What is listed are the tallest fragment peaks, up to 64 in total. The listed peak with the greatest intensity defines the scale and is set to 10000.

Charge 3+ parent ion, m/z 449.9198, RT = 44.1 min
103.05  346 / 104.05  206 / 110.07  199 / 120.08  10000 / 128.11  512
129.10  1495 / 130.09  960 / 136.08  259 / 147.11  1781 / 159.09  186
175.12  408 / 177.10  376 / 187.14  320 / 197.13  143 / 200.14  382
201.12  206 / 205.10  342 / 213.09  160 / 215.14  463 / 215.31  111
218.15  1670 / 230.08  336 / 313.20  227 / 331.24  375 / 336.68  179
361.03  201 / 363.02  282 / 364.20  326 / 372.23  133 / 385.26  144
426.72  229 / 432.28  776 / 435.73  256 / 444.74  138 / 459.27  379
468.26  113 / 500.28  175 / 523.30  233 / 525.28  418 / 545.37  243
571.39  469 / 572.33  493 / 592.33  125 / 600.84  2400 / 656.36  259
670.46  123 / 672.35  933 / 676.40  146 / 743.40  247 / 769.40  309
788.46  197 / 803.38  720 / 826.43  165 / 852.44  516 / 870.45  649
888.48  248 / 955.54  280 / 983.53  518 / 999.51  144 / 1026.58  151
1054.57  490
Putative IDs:
  FGVRPDMITLAK | near certain, 99%
Mods: none | Elemental formula: C61H102N16O16S | Precursor mass error: -0.3 ppm | Intensity explained: 75% | Cleavages seen: 9 of 11 | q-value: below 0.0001 | From protein: Glutamate-1-semialdehyde aminotransferase (Aminomutase), PLP-dependent (FRAAL6024, Q0RD26) | Location: 294-305 | Observed mass: 1346.738 Da | Order taken from the database: V3-R4, P5-D6
Identified fragments: 104.05 M immonium, 120.08 F immonium, 129.10 y1-H2O, 130.09 y1-NH3, 147.11 y1, 177.10 a2, 187.14 internal IT-CO, 197.13 internal IT-H2O, 200.14 y2-H2O, 201.12 y2-NH3, 205.10 b2, 213.09 internal PD, 215.14 internal IT, 218.15 y2, 313.20 internal GVR, 331.24 y3, 336.68 b6++, 432.28 y4, 444.74 y8++, 459.27 internal MITL, 468.26 internal VRPD, 545.37 y5, 572.33 y10++, 592.33 y11-NH3++, 600.84 y11++, 672.35 b6, 676.40 y6, 803.38 b7, 888.48 y8, 999.51 b9-H2O, 1026.58 y9-H2O

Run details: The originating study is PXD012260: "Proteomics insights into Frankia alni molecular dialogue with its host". The sample was taken from Frankia alni ACN14a. Experimental condition: strain: ACN14a. The proteins had been digested by trypsin. Instrument = Q Exactive.